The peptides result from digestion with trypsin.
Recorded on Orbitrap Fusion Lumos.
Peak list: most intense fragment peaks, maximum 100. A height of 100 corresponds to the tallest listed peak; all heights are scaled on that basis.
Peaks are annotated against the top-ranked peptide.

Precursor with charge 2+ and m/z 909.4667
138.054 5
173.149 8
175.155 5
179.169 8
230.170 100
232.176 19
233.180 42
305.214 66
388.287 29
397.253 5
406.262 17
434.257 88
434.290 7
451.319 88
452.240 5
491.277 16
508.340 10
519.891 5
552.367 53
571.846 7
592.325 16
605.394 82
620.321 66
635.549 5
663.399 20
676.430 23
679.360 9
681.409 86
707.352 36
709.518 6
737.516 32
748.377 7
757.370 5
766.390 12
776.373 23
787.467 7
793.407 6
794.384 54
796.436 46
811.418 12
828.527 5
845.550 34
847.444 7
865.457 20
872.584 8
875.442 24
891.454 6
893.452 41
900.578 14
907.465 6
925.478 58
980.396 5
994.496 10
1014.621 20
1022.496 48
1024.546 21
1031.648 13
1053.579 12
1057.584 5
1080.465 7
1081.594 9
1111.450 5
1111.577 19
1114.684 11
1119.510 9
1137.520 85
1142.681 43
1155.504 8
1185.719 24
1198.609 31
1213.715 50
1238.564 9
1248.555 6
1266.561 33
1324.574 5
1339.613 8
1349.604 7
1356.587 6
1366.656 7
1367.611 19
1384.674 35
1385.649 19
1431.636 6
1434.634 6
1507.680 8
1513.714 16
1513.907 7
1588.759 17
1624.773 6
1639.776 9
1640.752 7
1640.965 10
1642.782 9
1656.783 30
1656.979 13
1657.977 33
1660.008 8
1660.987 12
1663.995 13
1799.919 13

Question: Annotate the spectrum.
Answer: 451.319 is y1, 552.367 is y2, 681.409 is y3, 796.436 is y4, 925.478 is y5, 1024.546 is y6, 1111.577 is y7, 1198.609 is y8, 1384.674 is y10, 434.257 is b1, 491.277 is b2, 620.321 is b3, 707.352 is b4, 794.384 is b5, 893.452 is b6, 1022.496 is b7, 1137.520 is b8, 1266.561 is b9, 1367.611 is b10, 434.290 is y1-17, 663.399 is y3-18, 907.465 is y5-18, 1366.656 is y10-18, 776.373 is b5-18, 875.442 is b6-18, 1119.510 is b8-18, 1248.555 is b9-18, 1349.604 is b10-18, 406.262 is a1, 592.325 is a3, 679.360 is a4, 766.390 is a5, 865.457 is a6, 994.496 is a7, 1238.564 is a9, 1339.613 is a10, 305.214 is tag ion

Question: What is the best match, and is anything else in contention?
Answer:
#1 [TMTpro]-EGESSVEN[Deamidated]ETK[TMTpro] - secure